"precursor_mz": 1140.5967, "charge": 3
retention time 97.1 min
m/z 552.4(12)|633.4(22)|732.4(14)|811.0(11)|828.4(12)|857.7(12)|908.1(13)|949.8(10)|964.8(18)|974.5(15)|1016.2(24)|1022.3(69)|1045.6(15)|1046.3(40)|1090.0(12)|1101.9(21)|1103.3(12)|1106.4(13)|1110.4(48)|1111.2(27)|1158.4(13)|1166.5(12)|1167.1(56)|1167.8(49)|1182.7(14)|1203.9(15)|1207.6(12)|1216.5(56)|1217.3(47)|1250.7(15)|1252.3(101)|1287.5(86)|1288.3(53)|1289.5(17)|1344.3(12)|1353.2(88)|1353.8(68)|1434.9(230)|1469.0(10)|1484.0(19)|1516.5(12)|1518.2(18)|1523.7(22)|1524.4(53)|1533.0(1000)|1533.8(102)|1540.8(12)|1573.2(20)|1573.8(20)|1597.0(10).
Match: VGAGAPVYMAAVLEYLTAEILELAGNAARDN[Deamidated]KK - 0.55; else VGAGAPVYMAAVLEYLTAEILELAGN[Deamidated]AARDNKK - 0.20; else VGAGAPVYMAAVLEYLTAEILELAGNAAR[Deamidated]DNKK - 0.20
Same sequence; the site is what is uncertain.
Observed mass: 3418.768 Da
Ions assigned, taking the likeliest candidate: 1022.3 [y28 3+], 1110.4 [y20 2+], 1167.1 [y21 2+], 1216.5 [y22 2+], 1252.3 [y23 2+ or b25 2+], 1287.5 [y12 or y24 2+], 1353.2 [y25 2+], 1434.9 [y26 2+], 1523.7 [y28-H2O 2+], 1533.0 [y28 2+]

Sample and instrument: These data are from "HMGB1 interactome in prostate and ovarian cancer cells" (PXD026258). Biological source: Homo sapiens. The sample: material: cancer cells. Cleavage enzyme: trypsin. The peptide ions were fragmented by CID; the mass spectrometer was LTQ Orbitrap Velos. Fragment m/z values are accurate only to about 0.5.